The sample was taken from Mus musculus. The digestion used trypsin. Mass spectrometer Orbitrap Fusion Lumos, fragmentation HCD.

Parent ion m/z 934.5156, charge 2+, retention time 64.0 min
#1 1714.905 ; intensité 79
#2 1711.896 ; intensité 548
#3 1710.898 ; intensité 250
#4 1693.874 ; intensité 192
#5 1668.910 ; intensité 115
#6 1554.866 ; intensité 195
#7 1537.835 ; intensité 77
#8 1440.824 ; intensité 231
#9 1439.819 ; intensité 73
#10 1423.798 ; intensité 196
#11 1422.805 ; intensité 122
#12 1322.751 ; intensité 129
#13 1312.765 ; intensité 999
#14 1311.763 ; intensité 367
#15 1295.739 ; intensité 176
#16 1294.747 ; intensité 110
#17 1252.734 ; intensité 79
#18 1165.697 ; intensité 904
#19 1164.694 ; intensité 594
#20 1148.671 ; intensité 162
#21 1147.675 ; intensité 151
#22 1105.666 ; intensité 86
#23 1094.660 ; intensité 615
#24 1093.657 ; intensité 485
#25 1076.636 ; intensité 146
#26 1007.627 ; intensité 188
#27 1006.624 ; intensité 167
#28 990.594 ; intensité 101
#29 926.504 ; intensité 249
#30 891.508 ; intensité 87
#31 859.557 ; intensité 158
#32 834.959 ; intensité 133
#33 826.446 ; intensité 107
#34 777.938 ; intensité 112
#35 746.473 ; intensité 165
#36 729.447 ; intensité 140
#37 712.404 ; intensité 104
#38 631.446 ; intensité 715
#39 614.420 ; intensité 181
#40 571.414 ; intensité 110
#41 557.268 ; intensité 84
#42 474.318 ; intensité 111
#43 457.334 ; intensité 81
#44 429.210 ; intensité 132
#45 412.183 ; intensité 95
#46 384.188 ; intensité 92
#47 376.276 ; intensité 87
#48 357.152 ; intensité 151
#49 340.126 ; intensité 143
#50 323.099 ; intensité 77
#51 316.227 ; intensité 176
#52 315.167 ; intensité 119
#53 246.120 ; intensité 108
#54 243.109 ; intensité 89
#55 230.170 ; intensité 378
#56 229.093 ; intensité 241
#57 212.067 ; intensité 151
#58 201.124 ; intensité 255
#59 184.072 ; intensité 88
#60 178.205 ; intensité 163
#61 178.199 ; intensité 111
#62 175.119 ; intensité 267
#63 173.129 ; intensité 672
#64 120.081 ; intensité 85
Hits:
- SLNNQFASFIDK[+229.1629]VR, probability 0.99
Mods: a TMT 6/10/11-plex tag on K12; Formula: C81[13C]4H135N22[15N]O24; Theoretical neutral mass: 1867.0155 Da; Precursor mass error: +0.6 ppm; Stretches of unproven order: S1-L2, K12-V13
Fragment assignments: 631.446 y3, 173.129 a2, 1094.660 y7 isotope, 1164.694 y8, 1093.657 y7, 230.170 intact tag, 1311.763 y9, 175.119 y1, 201.124 b2, 1423.798 y10-NH3 isotope, 1007.627 y6 isotope, 614.420 y3-NH3, 1006.624 y6, 746.473 y4, 1148.671 y8-NH3 isotope, 859.557 y5, 357.152 int(NNQ), 1147.675 y8-NH3, 1076.636 y7-NH3, 729.447 y4-NH3, 429.210 b4, 1422.805 y10-NH3, 315.167 b3, 1294.747 y9-NH3, 412.183 b4-NH3, 120.081 F immonium, 557.268 b5, 1439.819 y10